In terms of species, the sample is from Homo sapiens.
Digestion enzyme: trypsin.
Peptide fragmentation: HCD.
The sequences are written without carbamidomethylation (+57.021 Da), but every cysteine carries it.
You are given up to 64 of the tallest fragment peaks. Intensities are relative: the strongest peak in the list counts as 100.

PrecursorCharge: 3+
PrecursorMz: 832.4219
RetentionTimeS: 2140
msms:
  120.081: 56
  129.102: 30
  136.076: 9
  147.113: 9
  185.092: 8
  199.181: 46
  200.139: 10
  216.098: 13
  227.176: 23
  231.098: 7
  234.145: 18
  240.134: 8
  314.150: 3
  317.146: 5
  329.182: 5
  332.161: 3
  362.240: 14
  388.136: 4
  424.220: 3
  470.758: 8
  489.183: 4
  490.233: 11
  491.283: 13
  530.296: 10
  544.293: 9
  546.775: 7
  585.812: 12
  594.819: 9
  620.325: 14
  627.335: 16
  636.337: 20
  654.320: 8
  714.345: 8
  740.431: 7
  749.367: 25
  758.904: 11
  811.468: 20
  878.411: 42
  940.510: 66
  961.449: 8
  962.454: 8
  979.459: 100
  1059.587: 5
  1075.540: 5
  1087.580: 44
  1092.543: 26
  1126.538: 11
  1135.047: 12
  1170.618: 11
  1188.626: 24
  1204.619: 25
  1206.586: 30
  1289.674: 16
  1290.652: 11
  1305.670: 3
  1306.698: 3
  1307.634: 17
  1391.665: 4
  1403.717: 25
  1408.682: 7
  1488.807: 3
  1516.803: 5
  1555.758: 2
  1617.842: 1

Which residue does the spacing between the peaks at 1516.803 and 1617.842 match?
A difference of 101.039 is observed; it matches threonine (T), residue mass 101.048.

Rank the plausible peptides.
LLEDRIAEFTTNLTEEEEKSK
Posterior probability: 0.99

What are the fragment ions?
120.081 [imm F], 129.102 [y1-H2O], 147.113 [y1], 199.181 [a2], 216.098 [internal-TN], 227.176 [b2], 231.098 [internal-TE], 234.145 [y2], 317.146 [internal-TTN], 329.182 [internal-TNL], 362.240 [y3], 388.136 [internal-EEE], 470.758 [b8++], 489.183 [internal-TEEE], 490.233 [y8++], 491.283 [y4], 544.293 [b9++], 546.775 [y9++], 585.812 [b10-H2O++], 594.819 [b10++], 620.325 [y5], 636.337 [b11-H2O++], 654.320 [y11++], 740.431 [b6], 749.367 [y6], 758.904 [b13++], 811.468 [b7], 878.411 [y7], 940.510 [b8], 961.449 [y8-H2O], 962.454 [y8-H2O M+1], 979.459 [y8], 1059.587 [a9], 1087.580 [b9], 1092.543 [y9], 1126.538 [y19-NH3++], 1135.047 [y19++], 1170.618 [b10-H2O], 1188.626 [b10], 1206.586 [y10], 1289.674 [b11], 1307.634 [y11], 1391.665 [y12-NH3], 1403.717 [b12], 1408.682 [y12], 1488.807 [a13], 1516.803 [b13], 1555.758 [y13], 1617.842 [b14]

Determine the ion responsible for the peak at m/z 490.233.
m/z: 490.233 | Ion: y8++ | Description: the last 8 residues (TEEEEKSK), charge 2+